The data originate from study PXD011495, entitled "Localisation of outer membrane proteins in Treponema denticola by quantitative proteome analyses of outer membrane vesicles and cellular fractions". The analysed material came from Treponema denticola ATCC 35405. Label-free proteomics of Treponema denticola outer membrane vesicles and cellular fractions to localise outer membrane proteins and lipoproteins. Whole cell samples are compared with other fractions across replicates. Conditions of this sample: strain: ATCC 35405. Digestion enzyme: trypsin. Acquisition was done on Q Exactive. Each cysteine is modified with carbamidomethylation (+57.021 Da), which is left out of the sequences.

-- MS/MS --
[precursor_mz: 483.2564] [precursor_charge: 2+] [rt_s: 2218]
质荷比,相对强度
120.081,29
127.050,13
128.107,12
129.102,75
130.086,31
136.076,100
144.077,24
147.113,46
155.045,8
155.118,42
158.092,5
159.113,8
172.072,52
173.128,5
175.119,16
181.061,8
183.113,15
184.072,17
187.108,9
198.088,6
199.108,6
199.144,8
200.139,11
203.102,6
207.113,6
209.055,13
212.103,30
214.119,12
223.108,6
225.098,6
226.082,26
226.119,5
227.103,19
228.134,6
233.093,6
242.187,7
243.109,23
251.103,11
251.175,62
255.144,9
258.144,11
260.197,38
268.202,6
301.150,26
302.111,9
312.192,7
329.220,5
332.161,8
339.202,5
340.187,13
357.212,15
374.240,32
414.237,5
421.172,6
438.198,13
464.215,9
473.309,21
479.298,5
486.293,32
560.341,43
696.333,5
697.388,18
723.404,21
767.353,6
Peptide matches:
  NGAYSVNLK | confident, 99%
Modifications: none
Molecular formula: C42H68N12O14
Theoretical neutral mass: 964.4978 Da
Mass error: +0.5 ppm
Source protein: NADH oxidase (TDE_0096, Q73RJ2)
Protein positions: 260-268
Neutral mass: 964.498 Da
Annotated peaks: 129.102 y1-H2O; 130.086 y1-NH3; 136.076 Imm-Y; 144.077 a2; 147.113 y1; 155.045 b2-NH3; 159.113 int. SV-CO; 172.072 b2; 187.108 int. SV; 200.139 int. NL-CO; 214.119 int. VN; 223.108 int. YS-CO; 225.098 b3-H2O; 226.082 b3-NH3; 228.134 int. NL; 233.093 int. YS-H2O; 242.187 y2-H2O; 243.109 b3; 251.103 int. YS; 260.197 y2; 301.150 int. SVN; 357.212 y3-NH3; 374.240 y3; 414.237 int. SVNL; 464.215 int. YSVN; 473.309 y4; 560.341 y5; 723.404 y6